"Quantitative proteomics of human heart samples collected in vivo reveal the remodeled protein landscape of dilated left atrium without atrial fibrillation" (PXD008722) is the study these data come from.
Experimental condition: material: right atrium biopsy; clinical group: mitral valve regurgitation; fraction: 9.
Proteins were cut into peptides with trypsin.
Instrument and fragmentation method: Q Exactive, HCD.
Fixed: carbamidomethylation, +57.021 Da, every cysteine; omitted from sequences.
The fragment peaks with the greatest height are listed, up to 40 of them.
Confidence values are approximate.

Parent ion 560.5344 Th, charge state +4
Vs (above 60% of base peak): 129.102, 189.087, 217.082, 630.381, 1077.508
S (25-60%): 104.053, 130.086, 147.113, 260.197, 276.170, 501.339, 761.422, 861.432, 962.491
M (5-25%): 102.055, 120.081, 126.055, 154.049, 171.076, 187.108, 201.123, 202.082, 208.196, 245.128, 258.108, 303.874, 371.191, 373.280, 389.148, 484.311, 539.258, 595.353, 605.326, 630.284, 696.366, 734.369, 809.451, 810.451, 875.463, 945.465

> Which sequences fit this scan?
1. SEFKLELDDVTSNMEQIIK	near certain, 99%

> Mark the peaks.
102.055 imm E, 104.053 imm M, 120.081 imm F, 129.102 y1-H2O, 130.086 y1-NH3, 147.113 y1, 189.087 a2, 201.123 VT internal, 202.082 SN internal, 217.082 b2, 258.108 EQ internal, 260.197 y2, 276.170 FK internal, 371.191 EQI internal, 373.280 y3, 389.148 MEQ internal, 484.311 y4-NH3, 501.339 y4, 539.258 b9 2+, 605.326 b5, 630.381 y5, 734.369 b6, 761.422 y6, 875.463 y7, 1077.508 b9

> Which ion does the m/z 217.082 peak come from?
The peak at m/z 217.082 is b2: the first 2 residues (SE), charge 1+.

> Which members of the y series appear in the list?
y1, y2, y3, y4, y5, y6 and y7.

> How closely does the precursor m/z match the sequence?
The theoretical m/z is 560.5345, which gives an error of -0.2 ppm.